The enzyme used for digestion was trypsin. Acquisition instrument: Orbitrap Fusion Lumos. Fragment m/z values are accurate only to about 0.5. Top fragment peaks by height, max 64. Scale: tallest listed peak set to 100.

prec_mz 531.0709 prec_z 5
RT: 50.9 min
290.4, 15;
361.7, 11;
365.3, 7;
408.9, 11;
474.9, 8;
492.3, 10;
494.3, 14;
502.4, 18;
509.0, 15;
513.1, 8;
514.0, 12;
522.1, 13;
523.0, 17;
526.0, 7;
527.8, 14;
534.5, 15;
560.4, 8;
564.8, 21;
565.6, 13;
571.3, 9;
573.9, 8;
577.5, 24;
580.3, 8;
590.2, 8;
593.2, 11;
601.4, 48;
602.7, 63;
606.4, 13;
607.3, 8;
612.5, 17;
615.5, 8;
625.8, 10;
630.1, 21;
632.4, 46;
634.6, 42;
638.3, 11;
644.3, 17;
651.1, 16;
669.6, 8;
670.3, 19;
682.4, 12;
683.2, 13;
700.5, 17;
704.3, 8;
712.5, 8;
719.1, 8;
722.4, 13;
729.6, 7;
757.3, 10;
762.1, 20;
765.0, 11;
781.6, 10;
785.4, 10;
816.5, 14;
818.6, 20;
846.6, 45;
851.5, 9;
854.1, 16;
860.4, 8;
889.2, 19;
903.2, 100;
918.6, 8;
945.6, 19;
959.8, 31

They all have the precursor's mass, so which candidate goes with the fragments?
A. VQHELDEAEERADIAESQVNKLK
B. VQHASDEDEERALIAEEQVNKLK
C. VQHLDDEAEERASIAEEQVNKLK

A, sequence VQHELDEAEERADIAESQVNKLK. Matched fragment ions of the b and y series: 25 for A, 9 for B and 8 for C.

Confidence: confident
Identified fragments: 361.7 is b6 2+ | 365.3 is b3 | 494.3 is b4 | 502.4 is y4 | 527.8 is parent-H2O 5+ | 601.4 is y5 | 704.3 is b12 2+ or b6-H2O | 712.5 is y6-NH3 | 722.4 is b6 | 729.6 is y6 | 762.1 is b13 2+ | 816.5 is y7 | 818.6 is b14 2+ | 851.5 is b7 | 854.1 is b15 2+ | 918.6 is b16 2+ | 945.6 is y8